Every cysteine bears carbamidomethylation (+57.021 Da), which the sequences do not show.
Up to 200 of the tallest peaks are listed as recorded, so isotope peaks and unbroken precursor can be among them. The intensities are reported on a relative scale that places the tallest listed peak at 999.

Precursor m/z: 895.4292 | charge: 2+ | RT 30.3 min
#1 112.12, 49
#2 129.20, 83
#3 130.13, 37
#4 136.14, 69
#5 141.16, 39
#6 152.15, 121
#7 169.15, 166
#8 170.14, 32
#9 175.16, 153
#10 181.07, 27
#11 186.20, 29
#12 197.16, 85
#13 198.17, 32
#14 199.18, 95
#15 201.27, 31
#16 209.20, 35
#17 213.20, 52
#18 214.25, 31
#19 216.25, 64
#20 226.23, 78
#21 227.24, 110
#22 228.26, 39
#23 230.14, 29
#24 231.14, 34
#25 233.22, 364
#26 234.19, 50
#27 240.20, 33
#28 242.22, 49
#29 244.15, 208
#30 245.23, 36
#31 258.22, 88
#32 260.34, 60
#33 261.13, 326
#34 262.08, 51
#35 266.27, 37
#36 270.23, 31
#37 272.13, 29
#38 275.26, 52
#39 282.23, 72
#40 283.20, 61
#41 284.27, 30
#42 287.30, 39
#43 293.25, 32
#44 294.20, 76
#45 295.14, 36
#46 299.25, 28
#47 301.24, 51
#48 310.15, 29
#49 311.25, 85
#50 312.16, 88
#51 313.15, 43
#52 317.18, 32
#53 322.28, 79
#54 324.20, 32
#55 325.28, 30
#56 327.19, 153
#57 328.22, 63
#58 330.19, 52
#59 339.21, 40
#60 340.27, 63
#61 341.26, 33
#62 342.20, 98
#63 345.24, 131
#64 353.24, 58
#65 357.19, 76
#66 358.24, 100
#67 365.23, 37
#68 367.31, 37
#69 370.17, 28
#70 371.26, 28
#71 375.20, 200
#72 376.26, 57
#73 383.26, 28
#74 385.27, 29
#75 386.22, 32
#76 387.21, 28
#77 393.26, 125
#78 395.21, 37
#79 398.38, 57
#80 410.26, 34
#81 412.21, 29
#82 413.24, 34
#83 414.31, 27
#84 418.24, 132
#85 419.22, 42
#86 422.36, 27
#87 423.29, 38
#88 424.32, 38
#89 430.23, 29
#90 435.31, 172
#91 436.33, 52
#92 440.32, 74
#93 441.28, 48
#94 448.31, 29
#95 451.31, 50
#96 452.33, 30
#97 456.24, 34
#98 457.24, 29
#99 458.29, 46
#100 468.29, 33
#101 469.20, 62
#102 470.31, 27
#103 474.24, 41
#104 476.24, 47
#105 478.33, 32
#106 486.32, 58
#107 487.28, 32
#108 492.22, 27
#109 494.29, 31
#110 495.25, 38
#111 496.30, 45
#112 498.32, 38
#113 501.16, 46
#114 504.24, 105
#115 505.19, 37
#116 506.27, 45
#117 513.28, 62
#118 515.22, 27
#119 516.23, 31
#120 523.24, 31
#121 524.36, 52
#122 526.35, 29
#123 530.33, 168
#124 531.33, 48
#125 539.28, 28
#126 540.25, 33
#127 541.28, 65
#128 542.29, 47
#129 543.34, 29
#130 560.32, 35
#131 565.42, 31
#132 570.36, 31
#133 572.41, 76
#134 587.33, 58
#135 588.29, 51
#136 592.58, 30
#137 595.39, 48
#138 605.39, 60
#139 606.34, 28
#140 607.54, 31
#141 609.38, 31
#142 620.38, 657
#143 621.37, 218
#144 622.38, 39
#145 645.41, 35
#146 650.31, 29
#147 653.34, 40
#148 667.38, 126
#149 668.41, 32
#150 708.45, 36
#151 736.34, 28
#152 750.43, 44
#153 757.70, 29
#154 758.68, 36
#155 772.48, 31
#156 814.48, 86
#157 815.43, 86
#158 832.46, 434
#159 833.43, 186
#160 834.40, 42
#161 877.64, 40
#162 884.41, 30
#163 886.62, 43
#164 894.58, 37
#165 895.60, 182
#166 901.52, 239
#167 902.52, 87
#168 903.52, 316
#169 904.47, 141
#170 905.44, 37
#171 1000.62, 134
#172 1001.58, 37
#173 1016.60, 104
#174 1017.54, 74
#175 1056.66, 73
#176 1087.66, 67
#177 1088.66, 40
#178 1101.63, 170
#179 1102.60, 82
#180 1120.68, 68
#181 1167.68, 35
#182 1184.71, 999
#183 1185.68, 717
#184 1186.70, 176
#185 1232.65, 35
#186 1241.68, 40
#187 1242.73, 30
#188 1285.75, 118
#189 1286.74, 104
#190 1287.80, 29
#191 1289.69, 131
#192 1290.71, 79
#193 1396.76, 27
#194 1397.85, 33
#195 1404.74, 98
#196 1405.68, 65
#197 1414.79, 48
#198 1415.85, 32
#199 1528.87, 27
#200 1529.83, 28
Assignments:
mz,ion
175.16,y1 +R
322.28,y2 +F
393.26,y3 +A
530.33,y4 +H
667.38,y5 +H
814.48,y6 +F
901.52,y7 +S
1000.62,y8 +V
1101.63,y9 +T
1289.69,y11 +GM
1404.74,y12 +D
258.22,b3 +SGL
386.22,b4 +Q
375.20,y3-H2O
513.28,y4-NH3
240.20,b3-H2O
540.25,b6-H2O
541.28,b6-NH3
772.48,b8-H2O
358.24,a4
531.33,y4 M+1
668.41,y5 M+1
902.52,y7 M+1
1001.58,y8 M+1
1102.60,y9 M+1
1290.71,y11 M+1
1405.68,y12 M+1
Putative peptide: SGLQDGMTVSFHHAFR - very likely, 90%; M[Oxidation]LNETPALAPDGQPYR selected as M+1 - long shot, 5%
The fragments do not clearly separate these candidates.
Calculated mass: 1788.8366 Da
Precursor error: +4.1 ppm
Share of listed intensity explained: 17%
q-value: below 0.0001
Species: Escherichia coli
Measured neutral mass: 1788.844 Da
Stretches of unproven order: S1-L3, G6-M7

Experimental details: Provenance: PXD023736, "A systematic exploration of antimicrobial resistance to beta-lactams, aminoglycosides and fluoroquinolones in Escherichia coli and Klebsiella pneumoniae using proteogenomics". The sample was prepared from Escherichia coli. Sample details: material: cell pellet; medium: Mueller-Hinton II broth; time: overnight culture. Enzyme: trypsin. Acquisition: HCD on Orbitrap Fusion Lumos. MS2 resolution: low (0.5 m/z tolerance).